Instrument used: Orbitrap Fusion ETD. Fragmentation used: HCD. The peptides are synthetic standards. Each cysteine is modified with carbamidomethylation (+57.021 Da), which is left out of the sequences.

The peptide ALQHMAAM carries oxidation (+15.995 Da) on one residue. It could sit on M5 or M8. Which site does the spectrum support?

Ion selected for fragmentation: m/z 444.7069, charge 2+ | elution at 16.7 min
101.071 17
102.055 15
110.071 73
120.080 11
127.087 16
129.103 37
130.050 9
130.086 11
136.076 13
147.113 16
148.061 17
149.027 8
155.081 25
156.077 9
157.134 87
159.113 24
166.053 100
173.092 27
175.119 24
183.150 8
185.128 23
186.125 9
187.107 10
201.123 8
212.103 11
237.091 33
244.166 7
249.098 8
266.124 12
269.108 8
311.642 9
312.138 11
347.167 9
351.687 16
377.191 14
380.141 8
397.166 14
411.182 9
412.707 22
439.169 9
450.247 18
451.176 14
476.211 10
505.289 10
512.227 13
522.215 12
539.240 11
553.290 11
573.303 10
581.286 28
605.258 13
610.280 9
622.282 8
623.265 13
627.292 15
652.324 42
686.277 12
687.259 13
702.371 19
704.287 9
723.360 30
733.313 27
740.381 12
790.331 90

The modification is placed on M8, which gives ALQHMAAM(ox). The fragment evidence, y1 at 166.053, y2 at 237.091 and b6 at 652.324, agrees with M8 but not with M5.

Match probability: 0.99
Assigned peaks: y1 166.053 | y2 237.091 | y4 439.169 | y6 704.287 | b2 185.128 | b4 450.247 | b5 581.286 | b6 652.324 | b7 723.360 | y1-CH4SO 102.055 | y2-CH4SO 173.092 | y5-CH4SO 512.227 | y6-NH3 687.259 | a2 157.134 | a5 553.290 | prec-CH4SO^2+ 412.707 | int. QHM 397.166 | int. HMAA 411.182 | imm(Q) 101.071 | imm(H) 110.071